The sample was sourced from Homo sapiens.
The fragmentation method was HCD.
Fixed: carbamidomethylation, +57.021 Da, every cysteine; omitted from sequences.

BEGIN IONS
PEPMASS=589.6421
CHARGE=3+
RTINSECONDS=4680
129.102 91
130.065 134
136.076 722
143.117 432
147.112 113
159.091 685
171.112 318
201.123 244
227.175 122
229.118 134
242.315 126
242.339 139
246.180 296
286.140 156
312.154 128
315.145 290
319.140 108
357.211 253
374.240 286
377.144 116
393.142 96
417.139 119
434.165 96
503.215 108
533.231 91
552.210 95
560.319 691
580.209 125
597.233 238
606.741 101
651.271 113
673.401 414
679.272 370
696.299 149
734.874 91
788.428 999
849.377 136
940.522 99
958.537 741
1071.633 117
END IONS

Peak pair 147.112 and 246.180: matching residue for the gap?
The interval measures 99.068 and matches valine (V), residue mass 99.068.

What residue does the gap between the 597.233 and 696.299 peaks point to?
Measured gap 99.066 versus residue mass 99.068: a match to valine (V).

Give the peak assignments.
y1-H2O at 129.102, Y immonium at 136.076, internal LG-CO at 143.117, y1 at 147.112, W immonium at 159.091, internal LG at 171.112, internal LD-CO at 201.123, internal LD at 229.118, y2 at 246.180, internal GLD at 286.140, internal WQ at 315.145, internal NFG at 319.140, y3-NH3 at 357.211, y3 at 374.240, internal DNF at 377.144, b3 at 393.142, internal DNFG at 434.165, y4 at 560.319, b5-NH3 at 580.209, b5 at 597.233, y5 at 673.401, b6-NH3 at 679.272, b6 at 696.299, y6 at 788.428, b8-NH3 at 849.377, y8-H2O at 940.522, y8 at 958.537, y9 at 1071.633

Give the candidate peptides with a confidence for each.
YDNFGVLGLDLWQVK
Probability correct: 99%

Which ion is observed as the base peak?
m/z 788.428 is assigned as y6, that is, the last 6 residues (DLWQVK), charge 1+.

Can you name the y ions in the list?
y1, y2, y3, y4, y5, y6, y8 and y9.

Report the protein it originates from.
Calreticulin (CALR, P27797), residues 308 to 322.